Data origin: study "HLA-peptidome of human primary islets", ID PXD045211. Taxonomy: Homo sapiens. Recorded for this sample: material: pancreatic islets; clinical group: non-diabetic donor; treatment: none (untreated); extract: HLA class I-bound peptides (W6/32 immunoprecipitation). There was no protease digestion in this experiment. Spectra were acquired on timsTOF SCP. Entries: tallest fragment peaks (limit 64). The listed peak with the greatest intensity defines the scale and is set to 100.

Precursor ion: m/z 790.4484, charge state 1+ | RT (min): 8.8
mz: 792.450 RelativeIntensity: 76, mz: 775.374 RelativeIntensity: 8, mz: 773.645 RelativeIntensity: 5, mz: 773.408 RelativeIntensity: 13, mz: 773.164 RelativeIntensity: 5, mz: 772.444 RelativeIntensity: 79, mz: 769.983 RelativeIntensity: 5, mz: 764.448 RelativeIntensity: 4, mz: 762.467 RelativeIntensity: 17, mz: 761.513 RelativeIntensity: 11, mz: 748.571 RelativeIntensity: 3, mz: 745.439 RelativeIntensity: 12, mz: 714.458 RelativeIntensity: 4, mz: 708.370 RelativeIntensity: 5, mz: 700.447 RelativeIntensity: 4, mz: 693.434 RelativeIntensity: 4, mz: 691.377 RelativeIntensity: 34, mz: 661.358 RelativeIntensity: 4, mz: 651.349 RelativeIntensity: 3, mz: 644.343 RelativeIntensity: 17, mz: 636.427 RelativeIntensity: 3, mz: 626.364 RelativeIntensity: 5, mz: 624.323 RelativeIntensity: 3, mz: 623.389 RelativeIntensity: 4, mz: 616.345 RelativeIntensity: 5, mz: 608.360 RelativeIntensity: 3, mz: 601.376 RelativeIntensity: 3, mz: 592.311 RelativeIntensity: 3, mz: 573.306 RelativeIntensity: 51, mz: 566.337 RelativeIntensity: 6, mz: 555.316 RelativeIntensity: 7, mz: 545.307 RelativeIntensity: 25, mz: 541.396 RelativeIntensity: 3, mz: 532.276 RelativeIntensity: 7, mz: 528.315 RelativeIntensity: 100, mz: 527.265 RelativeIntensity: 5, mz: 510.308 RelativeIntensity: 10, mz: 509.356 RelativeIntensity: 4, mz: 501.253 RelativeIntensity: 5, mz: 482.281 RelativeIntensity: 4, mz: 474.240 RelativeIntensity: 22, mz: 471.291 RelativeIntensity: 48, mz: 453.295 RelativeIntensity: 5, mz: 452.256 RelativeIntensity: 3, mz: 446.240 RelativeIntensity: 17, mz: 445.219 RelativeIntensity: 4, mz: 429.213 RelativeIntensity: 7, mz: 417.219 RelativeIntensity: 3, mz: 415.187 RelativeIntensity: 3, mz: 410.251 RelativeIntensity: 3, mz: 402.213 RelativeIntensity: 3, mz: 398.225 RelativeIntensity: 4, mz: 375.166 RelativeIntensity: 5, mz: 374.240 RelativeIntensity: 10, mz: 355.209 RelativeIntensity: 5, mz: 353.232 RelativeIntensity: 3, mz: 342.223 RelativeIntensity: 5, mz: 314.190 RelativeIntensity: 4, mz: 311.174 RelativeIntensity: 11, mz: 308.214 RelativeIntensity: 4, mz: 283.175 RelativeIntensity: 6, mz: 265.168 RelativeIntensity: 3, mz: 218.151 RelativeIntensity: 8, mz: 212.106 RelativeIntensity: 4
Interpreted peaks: 212.106: GPG internal; 218.151: y2; 311.174: GPGV internal; 374.240: y4; 375.166: YGPG internal; 417.219: b4; 446.240: a5; 471.291: y5; 474.240: b5; 528.315: y6; 545.307: a6; 573.306: b6; 616.345: a7; 644.343: b7; 691.377: y7; 772.444: precursor-H2O; 773.408: precursor-NH3
Hits:
1) VYGPGVAK | almost certain, 99%
Modified residues: none
Mass error: +3.3 ppm
Species: Homo sapiens
Order taken from the database: none